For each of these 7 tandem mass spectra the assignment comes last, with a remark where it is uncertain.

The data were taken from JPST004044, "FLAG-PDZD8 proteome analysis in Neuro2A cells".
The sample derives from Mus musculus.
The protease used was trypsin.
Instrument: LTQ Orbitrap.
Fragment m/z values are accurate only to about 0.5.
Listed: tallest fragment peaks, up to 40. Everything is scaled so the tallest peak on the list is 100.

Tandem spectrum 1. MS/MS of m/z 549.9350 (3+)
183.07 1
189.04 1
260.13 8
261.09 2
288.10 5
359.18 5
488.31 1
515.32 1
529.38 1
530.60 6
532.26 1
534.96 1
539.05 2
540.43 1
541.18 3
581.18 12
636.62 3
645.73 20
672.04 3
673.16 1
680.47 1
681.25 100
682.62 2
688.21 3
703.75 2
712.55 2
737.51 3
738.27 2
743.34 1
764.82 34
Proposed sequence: C[+71.0371]LAETPLC[+57.0215]GATERR
Conf.: about even
Measured neutral mass: 1646.783 Da
Fragment matches: 260.13: a2 | 288.10: b2 | 359.18: b3 | 530.60: y9^2+ | 581.18: y10^2+ | 645.73: y11^2+ | 672.04: y12-H2O^2+ | 681.25: y12^2+

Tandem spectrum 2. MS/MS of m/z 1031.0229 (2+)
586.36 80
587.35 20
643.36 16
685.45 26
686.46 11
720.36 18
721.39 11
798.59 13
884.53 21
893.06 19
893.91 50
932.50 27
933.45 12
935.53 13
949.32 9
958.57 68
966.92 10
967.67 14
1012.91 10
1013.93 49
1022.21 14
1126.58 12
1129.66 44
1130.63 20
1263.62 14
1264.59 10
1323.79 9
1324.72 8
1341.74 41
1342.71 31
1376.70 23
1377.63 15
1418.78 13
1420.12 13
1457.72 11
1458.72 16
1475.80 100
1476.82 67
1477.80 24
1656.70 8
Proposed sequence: YLKEGEPDH[+57.0215]HIVPNVEK
Conf.: more likely than not
Measured neutral mass: 2060.031 Da
Fragment matches: 586.36: y5 | 587.35: y5 iso1 | 685.45: y6 | 686.46: y6 iso1 | 720.36: b6 | 798.59: y7 | 893.06: y15^2+ | 932.50: b8 | 933.45: b8 iso1 | 935.53: y8 | 1022.21: precursor-H2O^2+ | 1126.58: b9 | 1129.66: y9 | 1130.63: y9 iso1 | 1263.62: b10 | 1264.59: b10 iso1 | 1323.79: y11-H2O | 1341.74: y11 | 1342.71: y11 iso1 | 1376.70: b11 | 1377.63: b11 iso1 | 1457.72: b12-H2O | 1458.72: b12-NH3 | 1475.80: b12 | 1476.82: b12 iso1 | 1656.70: y14

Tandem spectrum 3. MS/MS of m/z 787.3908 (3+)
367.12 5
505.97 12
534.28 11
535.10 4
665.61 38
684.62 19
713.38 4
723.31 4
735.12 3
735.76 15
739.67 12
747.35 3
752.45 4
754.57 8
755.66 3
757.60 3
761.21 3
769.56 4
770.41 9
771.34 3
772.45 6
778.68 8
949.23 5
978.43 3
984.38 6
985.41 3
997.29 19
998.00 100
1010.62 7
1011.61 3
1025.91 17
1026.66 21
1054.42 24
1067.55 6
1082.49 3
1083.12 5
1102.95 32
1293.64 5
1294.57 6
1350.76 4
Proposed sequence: no reliable match
Measured neutral mass: 2359.151 Da

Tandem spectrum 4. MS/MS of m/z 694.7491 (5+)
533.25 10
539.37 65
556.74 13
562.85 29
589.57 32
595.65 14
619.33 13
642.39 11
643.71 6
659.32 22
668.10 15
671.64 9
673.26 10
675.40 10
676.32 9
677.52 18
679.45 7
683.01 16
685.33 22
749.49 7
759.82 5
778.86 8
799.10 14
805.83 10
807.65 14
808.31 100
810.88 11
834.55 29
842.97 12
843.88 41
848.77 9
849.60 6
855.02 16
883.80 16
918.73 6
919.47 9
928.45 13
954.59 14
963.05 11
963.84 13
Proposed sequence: unknown
Measured neutral mass: 3468.709 Da

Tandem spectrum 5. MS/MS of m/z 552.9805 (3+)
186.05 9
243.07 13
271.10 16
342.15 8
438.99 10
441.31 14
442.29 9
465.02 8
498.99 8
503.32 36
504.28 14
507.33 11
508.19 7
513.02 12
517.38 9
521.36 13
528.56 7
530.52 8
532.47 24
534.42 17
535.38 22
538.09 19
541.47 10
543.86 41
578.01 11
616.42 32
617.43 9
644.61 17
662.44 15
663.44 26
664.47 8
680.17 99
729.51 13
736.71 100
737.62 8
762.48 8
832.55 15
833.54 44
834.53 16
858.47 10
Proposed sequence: [+57.0215]-KLAGEKDELLSQIR
Conf.: more likely than not
Close rivals: K[+57.0215]LAGEKDELLSQIR [less likely]
Species: Mus musculus; Measured neutral mass: 1655.920 Da
Fragment matches (top candidate): 186.05: b1 or b3^2+ | 271.10: a2 or y2-NH3 | 465.02: b8^2+ | 503.32: y4 | 504.28: y4 iso1 | 521.36: b9^2+ | 578.01: b10^2+ | 616.42: y5 | 617.43: y5 iso1 | 644.61: y11^2+ | 680.17: y12^2+ | 729.51: y6 | 736.71: y13^2+ | 858.47: y7

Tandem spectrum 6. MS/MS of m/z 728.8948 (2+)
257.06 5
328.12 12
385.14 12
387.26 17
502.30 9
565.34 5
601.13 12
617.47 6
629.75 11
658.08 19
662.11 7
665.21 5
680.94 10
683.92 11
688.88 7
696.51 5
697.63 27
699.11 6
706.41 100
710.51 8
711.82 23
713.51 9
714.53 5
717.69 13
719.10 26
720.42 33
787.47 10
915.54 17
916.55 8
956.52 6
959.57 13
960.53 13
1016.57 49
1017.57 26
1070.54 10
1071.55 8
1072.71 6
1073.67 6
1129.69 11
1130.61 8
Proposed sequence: AANAITK[+57.0215]NNDLVR
Conf.: less likely
Close rivals: AANAITKNND[+57.0215]LVR [less likely]
Measured neutral mass: 1455.775 Da
Fragment matches (top candidate): 257.06: b3 | 328.12: b4 | 387.26: y3 | 502.30: y4 | 565.34: y9^2+ | 601.13: y10^2+ | 658.08: y11^2+ | 710.51: b7-NH3 | 915.54: y7 | 916.55: y7 iso1 | 1016.57: y8 | 1017.57: y8 iso1 | 1070.54: b10 | 1071.55: b10 iso1 | 1129.69: y9 | 1130.61: y9 iso1

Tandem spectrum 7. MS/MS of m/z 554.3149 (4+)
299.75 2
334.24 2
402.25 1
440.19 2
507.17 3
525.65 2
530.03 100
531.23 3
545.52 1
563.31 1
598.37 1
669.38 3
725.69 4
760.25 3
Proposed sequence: RTPTTLSIKPLGAIS[+79.9663]PVLNR
Conf.: about even
Measured neutral mass: 2213.230 Da
Fragment matches: 299.75: y5^2+ | 402.25: y3 | 507.17: b15-H3PO4^3+ | 530.03: precursor-H3PO4^4+ | 669.38: b13^2+ | 725.69: b14^2+ | 760.25: b15-H3PO4^2+